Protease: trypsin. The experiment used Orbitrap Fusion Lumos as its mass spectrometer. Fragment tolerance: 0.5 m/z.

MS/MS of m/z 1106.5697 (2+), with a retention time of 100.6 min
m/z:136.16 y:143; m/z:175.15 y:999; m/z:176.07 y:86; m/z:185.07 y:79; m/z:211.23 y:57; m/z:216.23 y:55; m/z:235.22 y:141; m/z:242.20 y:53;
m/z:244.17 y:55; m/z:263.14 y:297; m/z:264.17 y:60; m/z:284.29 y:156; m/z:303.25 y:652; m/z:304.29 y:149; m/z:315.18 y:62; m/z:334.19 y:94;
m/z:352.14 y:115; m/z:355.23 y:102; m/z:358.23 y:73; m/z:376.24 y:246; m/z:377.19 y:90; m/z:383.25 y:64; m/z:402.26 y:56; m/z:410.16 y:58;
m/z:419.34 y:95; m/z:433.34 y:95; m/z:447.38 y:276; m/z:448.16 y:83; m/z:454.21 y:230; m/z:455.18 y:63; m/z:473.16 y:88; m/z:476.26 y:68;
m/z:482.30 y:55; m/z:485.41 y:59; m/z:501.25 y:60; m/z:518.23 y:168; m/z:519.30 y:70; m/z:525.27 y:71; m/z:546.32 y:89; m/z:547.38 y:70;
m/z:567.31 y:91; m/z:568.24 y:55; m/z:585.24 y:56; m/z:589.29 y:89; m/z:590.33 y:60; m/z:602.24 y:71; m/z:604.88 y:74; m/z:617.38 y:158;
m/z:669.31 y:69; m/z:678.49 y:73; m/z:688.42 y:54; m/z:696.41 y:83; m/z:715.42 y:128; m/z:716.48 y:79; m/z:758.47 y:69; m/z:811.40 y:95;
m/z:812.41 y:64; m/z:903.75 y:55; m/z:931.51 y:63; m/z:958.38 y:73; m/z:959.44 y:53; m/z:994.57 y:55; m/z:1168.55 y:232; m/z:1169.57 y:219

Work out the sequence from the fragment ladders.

The precursor appears at m/z 1106.5697 with charge 2+; its neutral mass is 2211.125 Da.

y fragments, read from the C-terminus, starting with one water and one proton (19.018):
y1 175.15: +156.13 = R
y2 303.25: +128.10 = K/Q
y? 454.21: +150.96 = a gap of unknown composition
y? 567.31: +113.10 = L/I
y? 696.41: +129.10 = E
y? 811.40: +114.99 = D
y? 958.38: +146.98 = F
y? 1168.55: +210.17 = a gap consistent with L/I + P
MH+ - last y ion: 1043.58 = a gap of unknown composition

b ladder (N-terminus first), start = proton (1.007):
b2 263.14: +262.13 = a gap consistent with D + F, or D + M(+15.99), or M + M, or V + Y
b3 376.24: +113.10 = L/I
b4 447.38: +71.14 = A
b5 546.32: +98.94 = V
b6 617.38: +71.06 = A
b7 688.42: +71.04 = A
b9 931.51: +243.09 = a gap consistent with D + K/Q, or E + N, or G + W, or R + S

Given the precursor mass, the b ion at 931.51 and the y ion at 1168.55 break bonds that are 113.08 apart: L/I

Result: {262.13}LAVAA{243.09}L{210.17}FDEL{150.96}(K/Q)R, incomplete where a mass is shown. I and L are not distinguished.

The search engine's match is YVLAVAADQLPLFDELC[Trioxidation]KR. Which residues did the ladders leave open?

262.13 Da is YV, whose residues add up to 262.132.
243.09 Da is DQ, whose residues add up to 243.086.
210.17 Da is PL, whose residues add up to 210.137.
150.96 Da is C[Trioxidation], whose residues add up to 150.994.
Calculated mass 2211.125 Da; observed 2211.125 Da.

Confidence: 0.85
What each peak is: 175.15 (y1), 235.22 (a2), 263.14 (b2), 303.25 (y2), 358.23 (b3-H2O), 376.24 (b3), 377.19 (b3 iso1), 419.34 (a4), 447.38 (b4), 454.21 (y3), 455.18 (y3 iso1), 546.32 (b5), 567.31 (y4), 589.29 (a6), 617.38 (b6), 688.42 (b7), 696.41 (y5), 811.40 (y6), 812.41 (y6 iso1), 931.51 (b9), 958.38 (y7), 959.44 (y7 iso1), 1168.55 (y9)